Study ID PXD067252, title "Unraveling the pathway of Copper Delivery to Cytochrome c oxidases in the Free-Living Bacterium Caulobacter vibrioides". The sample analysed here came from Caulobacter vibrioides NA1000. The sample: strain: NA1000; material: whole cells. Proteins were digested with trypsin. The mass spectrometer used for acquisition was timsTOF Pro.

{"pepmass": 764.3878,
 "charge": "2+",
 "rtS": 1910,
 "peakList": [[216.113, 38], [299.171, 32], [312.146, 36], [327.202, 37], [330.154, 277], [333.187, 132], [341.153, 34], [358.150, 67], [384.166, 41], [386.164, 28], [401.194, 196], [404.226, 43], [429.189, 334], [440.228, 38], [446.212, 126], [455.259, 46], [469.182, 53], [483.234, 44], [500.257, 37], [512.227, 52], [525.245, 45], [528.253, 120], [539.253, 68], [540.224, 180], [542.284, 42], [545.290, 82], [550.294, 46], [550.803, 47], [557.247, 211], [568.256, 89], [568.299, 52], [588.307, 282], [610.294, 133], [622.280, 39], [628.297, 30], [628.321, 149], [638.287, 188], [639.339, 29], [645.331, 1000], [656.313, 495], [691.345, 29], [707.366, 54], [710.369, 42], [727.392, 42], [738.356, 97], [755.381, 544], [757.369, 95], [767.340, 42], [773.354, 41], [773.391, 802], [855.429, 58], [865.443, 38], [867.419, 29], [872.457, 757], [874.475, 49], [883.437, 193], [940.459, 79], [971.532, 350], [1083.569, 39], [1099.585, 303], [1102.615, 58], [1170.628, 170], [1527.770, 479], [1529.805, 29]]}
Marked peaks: 333.187 y(3) | 404.226 y(4) | 588.307 y(6) | 645.331 y(7) | 773.391 y(8) | 872.457 y(9) | 971.532 y(10) | 1099.585 y(11) | 550.294 y(11)^2 | 1170.628 y(12) | 707.366 y(14)^2 | 358.150 b(4) | 429.189 b(5) | 557.247 b(6) | 656.313 b(7) | 755.381 b(8) | 883.437 b(9) | 940.459 b(10) | 628.297 y(7)-NH3 | 855.429 y(9)-NH3 | 540.224 b(6)-NH3 | 738.356 b(8)-NH3 | 865.443 b(9)-H2O | 330.154 a(4) | 401.194 a(5) | 628.321 a(7) | 727.392 a(8) | 1527.770 parent | 299.171 int(AQV) | 327.202 int(QVV) | 455.259 int(QVVQ)
Call: GGGWAQVVQGPSAGTR (very strong)
Precursor error: +1.3 ppm | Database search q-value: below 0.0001 | Protein match: RND family efflux transporter, MFP subunit (CCNA_03300, A0A0H3CC02) | Location: 331-346 | Taxon: Caulobacter vibrioides | Observed mass: 1526.761 Da